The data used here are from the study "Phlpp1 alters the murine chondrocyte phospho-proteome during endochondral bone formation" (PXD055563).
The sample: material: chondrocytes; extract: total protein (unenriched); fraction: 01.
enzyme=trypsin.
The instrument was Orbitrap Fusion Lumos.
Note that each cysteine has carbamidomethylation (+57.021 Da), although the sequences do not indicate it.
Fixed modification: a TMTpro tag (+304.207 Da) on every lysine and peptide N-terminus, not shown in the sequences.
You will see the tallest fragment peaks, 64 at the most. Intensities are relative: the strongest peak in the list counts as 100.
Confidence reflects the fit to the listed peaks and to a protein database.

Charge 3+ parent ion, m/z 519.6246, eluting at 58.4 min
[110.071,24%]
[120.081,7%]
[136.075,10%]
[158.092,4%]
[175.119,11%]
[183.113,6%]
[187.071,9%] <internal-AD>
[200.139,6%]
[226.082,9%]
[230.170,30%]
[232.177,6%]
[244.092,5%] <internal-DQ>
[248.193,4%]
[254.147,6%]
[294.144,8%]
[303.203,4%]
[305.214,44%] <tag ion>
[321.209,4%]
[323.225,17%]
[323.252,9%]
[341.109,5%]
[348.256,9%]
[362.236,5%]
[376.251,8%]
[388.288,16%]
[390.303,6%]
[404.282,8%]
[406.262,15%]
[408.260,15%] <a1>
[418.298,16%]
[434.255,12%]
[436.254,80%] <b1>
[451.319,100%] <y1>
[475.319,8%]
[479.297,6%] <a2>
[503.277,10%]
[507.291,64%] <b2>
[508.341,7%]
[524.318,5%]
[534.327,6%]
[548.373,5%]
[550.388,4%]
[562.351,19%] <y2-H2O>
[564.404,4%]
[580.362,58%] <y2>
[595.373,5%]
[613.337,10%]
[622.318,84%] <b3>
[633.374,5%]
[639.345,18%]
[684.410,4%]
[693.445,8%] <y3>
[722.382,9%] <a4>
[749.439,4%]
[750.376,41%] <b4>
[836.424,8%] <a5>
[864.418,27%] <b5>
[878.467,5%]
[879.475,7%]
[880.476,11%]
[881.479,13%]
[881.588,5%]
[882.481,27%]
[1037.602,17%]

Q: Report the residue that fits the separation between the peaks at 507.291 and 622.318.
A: Observed 115.027, residue mass 115.027, matched to aspartate (D).

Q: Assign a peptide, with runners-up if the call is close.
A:
1) MADQNLEK - 99%

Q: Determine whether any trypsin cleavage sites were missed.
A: No missed sites.

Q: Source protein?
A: Vesicle transport protein USE1 (Use1, Q9CQ56), residues 218 to 225.

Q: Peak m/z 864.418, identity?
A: You are looking at b5 at m/z 864.418, which corresponds to the first 5 residues (MADQN), charge 1+.

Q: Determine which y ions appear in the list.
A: y1, y2 and y3.